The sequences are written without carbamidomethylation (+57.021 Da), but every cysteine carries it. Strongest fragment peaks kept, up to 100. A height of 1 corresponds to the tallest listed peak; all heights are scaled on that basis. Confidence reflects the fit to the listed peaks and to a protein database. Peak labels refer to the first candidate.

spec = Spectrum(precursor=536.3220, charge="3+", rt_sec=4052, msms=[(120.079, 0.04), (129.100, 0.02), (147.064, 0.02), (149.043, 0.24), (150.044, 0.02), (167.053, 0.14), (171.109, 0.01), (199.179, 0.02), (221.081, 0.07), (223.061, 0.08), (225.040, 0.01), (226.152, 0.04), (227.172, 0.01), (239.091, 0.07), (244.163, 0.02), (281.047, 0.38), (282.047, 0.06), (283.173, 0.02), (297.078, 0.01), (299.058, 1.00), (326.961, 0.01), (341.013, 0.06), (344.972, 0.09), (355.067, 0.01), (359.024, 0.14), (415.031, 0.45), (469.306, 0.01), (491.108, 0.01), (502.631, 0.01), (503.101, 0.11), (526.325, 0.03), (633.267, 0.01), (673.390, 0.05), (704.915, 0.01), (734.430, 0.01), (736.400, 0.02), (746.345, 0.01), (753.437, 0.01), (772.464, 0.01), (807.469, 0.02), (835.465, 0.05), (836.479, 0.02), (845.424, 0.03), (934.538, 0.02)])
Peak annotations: y6 at 673.390, b9 at 835.465, y2-18 at 226.152, imm. F at 120.079, y5 at 526.325, b8 at 736.400, y1-18 at 129.100, a9 at 807.469, b10 at 934.538, b5^2+ at 283.173, y2 at 244.163, y4 at 469.306, y7 at 772.464, y14^2+ at 704.915, y15^3+ at 502.631, a2 at 171.109, y15^2+ at 753.437
Suggested sequence: TPLRPGGGVVFGPKPK [90%]
PTMs: none
Formula: C75H123N21O18
Calculated monoisotopic mass: 1605.9355 Da
Mass error: +5.4 ppm
Explained intensity: 11%
Backbone bonds with an ion: 9 of 15
Neutral mass: 1605.944 Da
Order taken from the database: L3-P5, P13-K14, P15-K16

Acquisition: The study identifies Nicotiana benthamiana proteins that bind RNA fragments or signal sequences involved in selective small-RNA accumulation. RNA baits were used to trap interacting proteins, which were then identified by LC-MS/MS. Sample details: organism: Nicotiana benthamiana. Digested with trypsin. Measured on Orbitrap Exploris 480 (HCD).